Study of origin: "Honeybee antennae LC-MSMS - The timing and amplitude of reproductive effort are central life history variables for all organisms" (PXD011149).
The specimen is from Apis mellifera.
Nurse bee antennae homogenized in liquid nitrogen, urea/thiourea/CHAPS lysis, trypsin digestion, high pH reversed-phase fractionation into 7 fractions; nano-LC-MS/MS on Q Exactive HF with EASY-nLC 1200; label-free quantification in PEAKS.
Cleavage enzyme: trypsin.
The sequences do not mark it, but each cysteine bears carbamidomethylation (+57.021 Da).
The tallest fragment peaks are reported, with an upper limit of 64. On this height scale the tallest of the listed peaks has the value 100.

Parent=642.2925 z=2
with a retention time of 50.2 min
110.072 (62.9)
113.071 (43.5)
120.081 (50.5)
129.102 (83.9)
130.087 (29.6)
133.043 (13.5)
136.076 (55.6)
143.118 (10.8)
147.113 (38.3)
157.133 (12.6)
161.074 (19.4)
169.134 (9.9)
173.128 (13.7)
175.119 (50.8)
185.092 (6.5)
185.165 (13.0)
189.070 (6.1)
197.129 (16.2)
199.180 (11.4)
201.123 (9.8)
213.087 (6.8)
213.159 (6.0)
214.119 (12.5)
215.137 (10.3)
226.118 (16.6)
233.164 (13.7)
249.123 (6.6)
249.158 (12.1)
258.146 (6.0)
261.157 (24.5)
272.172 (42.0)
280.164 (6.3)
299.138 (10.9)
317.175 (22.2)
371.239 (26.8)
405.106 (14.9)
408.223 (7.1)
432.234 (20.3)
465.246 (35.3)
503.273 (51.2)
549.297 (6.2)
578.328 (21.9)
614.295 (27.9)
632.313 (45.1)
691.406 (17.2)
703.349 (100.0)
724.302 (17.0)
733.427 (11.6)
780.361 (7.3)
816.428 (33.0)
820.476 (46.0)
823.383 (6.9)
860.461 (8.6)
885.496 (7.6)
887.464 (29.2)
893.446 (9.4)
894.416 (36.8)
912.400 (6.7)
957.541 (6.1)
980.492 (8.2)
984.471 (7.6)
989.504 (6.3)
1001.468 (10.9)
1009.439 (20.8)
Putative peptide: GMDCELLGFNK
Confidence: very strong
Molecular formula: C54H86N14O18S2; Theoretical neutral mass: 1282.5686 Da; Precursor mass error: +1.4 ppm; Intensity explained: 25%; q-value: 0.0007; From protein: Elongation factor Tu (408328, A0A7M7R6B3); Residues the ladder does not order: G1-M2, C4-E5
Peaks accounted for:
  147.113 y1 +K
  261.157 y2 +N
  408.223 y3 +F
  465.246 y4 +G
  578.328 y5 +L
  691.406 y6 +L
  980.492 y8 +CE
  189.070 b2 +GM
  129.102 y1-18
  130.087 y1-17
  161.074 a2
  120.081 imm(F)
  133.043 imm(C(cam))